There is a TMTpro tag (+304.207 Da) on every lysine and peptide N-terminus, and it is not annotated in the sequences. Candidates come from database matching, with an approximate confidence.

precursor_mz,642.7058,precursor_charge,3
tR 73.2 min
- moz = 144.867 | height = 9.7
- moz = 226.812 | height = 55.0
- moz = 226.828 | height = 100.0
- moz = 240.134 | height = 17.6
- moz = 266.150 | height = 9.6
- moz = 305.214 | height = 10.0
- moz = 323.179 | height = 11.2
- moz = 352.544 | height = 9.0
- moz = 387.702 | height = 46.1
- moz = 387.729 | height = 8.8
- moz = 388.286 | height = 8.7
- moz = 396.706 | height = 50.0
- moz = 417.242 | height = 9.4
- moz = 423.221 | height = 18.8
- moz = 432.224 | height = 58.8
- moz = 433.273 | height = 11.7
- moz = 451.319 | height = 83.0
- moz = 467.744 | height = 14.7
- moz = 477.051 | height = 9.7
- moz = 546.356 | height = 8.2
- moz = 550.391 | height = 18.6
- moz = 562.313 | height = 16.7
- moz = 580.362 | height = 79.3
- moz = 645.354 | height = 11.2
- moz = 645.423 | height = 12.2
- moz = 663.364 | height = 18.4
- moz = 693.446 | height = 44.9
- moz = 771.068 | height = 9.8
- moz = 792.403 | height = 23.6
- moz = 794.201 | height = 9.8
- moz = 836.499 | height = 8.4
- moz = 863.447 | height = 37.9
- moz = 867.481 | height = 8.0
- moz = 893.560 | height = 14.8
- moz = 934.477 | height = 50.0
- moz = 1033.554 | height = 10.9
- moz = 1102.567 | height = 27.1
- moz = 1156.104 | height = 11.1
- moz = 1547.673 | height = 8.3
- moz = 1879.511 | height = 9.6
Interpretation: EQTQ(+0.98)AAVSLLEK 99%
Modified residues: deamidation on Q4; Formula: C72[13C]14H146N16[15N]4O28; Calculated monoisotopic mass: 1925.0967 Da; Neutral mass: 1925.096 Da; Order taken from the database: E1-Q2, S8-L9
Peaks accounted for: y1 (451.319); y2 (580.362); y3 (693.446); y5 (893.560); b2 (562.313); b3 (663.364); b4 (792.403); b5 (863.447); b6 (934.477); b7 (1033.554); b3-H2O (645.354); b8-H2O (1102.567); cleaved tag (305.214)

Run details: Enzyme: trypsin. Mass spectrometer used: Orbitrap Fusion Lumos.